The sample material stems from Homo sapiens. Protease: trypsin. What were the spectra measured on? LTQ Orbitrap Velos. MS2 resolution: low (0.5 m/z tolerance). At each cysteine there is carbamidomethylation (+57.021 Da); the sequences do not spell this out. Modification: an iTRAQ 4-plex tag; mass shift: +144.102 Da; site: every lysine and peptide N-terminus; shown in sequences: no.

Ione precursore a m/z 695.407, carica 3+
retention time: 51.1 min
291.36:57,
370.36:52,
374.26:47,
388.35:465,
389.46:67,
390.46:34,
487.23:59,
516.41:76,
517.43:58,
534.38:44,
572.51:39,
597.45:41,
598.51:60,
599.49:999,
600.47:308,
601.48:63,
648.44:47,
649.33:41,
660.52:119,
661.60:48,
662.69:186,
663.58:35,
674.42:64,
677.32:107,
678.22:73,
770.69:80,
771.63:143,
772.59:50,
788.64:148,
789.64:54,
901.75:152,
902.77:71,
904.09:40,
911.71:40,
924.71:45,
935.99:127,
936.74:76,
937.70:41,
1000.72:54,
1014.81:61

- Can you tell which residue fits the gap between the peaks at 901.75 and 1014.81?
  The two peaks differ by 113.06; this matches leucine or isoleucine (L/I), residue mass 113.08.

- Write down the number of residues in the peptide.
  12 residues long.

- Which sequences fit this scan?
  {"VKT(+79.97)PEM(+15.99)IIQKPK": 0.99}

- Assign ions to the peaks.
  y_1 = 291.36, y_2 = 388.35, y_3 = 660.52, y_4 = 788.64, y_5 = 901.75, y_6 = 1014.81, b_2 = 516.41, y_2-18 = 370.36, y_4-18 = 770.69, y_4-17 = 771.63, b_3-98 = 599.49, y_2 M+1 = 389.46, b_3-98 M+1 = 600.47, y_3 M+1 = 661.60, y_4-17 M+1 = 772.59, y_4 M+1 = 789.64, y_5 M+1 = 902.77